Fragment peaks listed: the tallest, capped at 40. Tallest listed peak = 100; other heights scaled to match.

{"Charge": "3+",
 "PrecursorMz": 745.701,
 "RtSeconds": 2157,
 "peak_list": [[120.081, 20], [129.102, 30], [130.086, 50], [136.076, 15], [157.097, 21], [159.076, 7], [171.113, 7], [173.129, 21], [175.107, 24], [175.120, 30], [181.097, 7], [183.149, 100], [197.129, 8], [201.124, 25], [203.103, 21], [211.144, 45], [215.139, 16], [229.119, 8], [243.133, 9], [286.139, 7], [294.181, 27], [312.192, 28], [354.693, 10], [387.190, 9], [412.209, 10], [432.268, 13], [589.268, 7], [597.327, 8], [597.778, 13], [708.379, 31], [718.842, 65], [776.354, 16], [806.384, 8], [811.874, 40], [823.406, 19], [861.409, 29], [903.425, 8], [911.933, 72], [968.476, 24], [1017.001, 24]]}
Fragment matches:
- 120.08: imm F
- 171.11: int VA
- 173.13: int TV-CO
- 175.11: a2
- 175.12: y1
- 183.15: int PL-CO
- 197.13: int LT-H2O
- 201.12: int TV
- 203.10: b2
- 211.14: int PL
- 215.14: int LT
- 229.12: int DI
- 243.13: int IE
- 286.14: int VAD
- 294.18: int TPL-H2O
- 312.19: int TPL
- 354.69: y5²⁺
- 387.19: int TVAD
- 412.21: y6²⁺
- 432.27: y3
- 589.27: y9-NH3²⁺
- 597.33: int PLTVAD
- 597.78: y9²⁺
- 708.38: y5
- 718.84: y11²⁺
- 776.35: y12²⁺
- 806.38: y6-NH3
- 811.87: y13²⁺
- 823.41: y6
- 861.41: y14²⁺
- 903.43: y15-NH3²⁺
- 911.93: y15²⁺
- 968.48: y16²⁺
- 1017.00: y17²⁺
Proposed sequence: TTPLTVADIEQQDDFETRR (confident)
Formula: C94H151N27O36
Monoisotopic mass: 2234.0815 Da
Intensity explained: 86%
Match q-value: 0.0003
Protein match: Oxysterol-binding protein (AA0117_g12175, A0A177DA65)

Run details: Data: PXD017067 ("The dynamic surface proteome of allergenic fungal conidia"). Experimental condition: organism: Alternaria alternata; material: resting conidia. enzyme=trypsin. The mass spectrometer used for acquisition was Q Exactive.